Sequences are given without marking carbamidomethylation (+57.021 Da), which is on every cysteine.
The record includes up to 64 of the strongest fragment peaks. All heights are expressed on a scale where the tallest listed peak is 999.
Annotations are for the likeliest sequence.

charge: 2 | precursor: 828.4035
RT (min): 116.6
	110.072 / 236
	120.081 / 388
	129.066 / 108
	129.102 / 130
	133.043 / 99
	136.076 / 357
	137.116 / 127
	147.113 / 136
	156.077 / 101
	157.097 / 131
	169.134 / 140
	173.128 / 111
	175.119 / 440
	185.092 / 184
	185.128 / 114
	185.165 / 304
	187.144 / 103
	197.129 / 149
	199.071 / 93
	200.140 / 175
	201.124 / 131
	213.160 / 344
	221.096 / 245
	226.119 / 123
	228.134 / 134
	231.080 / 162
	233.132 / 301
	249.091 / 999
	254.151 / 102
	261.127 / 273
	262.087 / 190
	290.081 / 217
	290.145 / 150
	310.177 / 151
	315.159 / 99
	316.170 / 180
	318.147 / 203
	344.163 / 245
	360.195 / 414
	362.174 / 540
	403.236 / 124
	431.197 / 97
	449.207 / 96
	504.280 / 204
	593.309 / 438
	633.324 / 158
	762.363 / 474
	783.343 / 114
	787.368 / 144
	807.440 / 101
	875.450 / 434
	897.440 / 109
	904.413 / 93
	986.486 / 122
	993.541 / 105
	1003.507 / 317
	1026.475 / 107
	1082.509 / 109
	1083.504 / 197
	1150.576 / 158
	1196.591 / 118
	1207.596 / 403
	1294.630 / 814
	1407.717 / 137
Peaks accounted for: 175.119 [y1 +R] | 290.145 [y2 +D] | 504.280 [y4 +TI] | 633.324 [y5 +E] | 762.363 [y6 +E] | 875.450 [y7 +I] | 1003.507 [y8 +Q] | 1150.576 [y9 +F] | 1207.596 [y10 +G] | 1294.630 [y11 +S] | 1407.717 [y12 +I] | 249.091 [b2 +M[Oxidation]T] | 362.174 [b3 +I] | 449.207 [b4 +S] | 986.486 [y8-NH3] | 185.092 [b2-CH4SO] | 231.080 [b2-H2O] | 344.163 [b3-H2O] | 431.197 [b4-H2O] | 221.096 [a2] | 173.128 [internal IS-CO] | 201.124 [internal IS] | 120.081 [Imm-F]
First choice: M[Oxidation]TISGFQIEETIDR, probability 99%
Formula: C70H114N18O26S; Error: +3.1 ppm; Share of listed intensity explained: 50%; Protein match: Annexin A5 (ANXA5, P08758); Position in protein: 214-227; Organism: Homo sapiens; Precursor neutral mass: 1654.792 Da; Residues the ladder does not order: M1-T2, T11-I12

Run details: Sample species: Homo sapiens. The sample: material: formalin-fixed paraffin-embedded tumor tissue; clinical group: diffuse large B-cell lymphoma; mixed: patient tumor and super-SILAC cell line standard; extract: tryptic peptides, strong anion exchange fractionation. Fragmented by HCD.